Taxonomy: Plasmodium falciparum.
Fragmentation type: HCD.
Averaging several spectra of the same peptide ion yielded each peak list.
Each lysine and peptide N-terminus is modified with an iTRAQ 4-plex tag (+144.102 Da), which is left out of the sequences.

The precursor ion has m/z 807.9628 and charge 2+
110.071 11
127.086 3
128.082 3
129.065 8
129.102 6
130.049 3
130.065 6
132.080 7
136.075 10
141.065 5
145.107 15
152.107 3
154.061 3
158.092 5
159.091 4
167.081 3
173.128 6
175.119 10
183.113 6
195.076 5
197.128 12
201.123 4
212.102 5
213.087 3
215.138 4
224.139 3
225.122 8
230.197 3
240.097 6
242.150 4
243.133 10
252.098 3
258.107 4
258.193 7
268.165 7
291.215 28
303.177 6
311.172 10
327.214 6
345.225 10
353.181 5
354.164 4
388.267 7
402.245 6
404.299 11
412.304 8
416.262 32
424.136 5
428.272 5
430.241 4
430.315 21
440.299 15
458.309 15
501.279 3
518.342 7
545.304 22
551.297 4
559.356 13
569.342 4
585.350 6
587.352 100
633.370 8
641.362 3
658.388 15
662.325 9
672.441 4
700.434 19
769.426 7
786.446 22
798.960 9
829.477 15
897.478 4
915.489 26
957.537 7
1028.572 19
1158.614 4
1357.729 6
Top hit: LSLEIEQLELQR [secure, 99%]
Modified residues: only the fixed ones
Calculated mass: 1613.9110 Da
Residues whose order the peaks leave open: none
Annotated peaks:
ion	m/z
b4	587.352
y3	416.262
y7	915.489
y4	545.304
y6	786.446
a3	430.315
y8	1028.572
b5	700.434
intact tag	145.107
b3	458.309
b6	829.477
y5	658.388
b3-H2O	440.299
a4	559.356
b2	345.225
y1	175.119
int LE	243.133
parent-H2O++	798.960
int LE-H2O	225.122
y6-NH3	769.426
b1	258.193
b7	957.537
y2	303.177
b2-H2O	327.214
y11	1357.729
int EQ-H2O	240.097
int SL-CO	173.128
int SL-H2O	183.113
y1-NH3	158.092
a5	672.441
int EQ	258.107
y7-H2O	897.478
int LE-CO	215.138
int SL	201.123
b4-H2O	569.342
int QL	242.150
y5-NH3	641.362
a1	230.197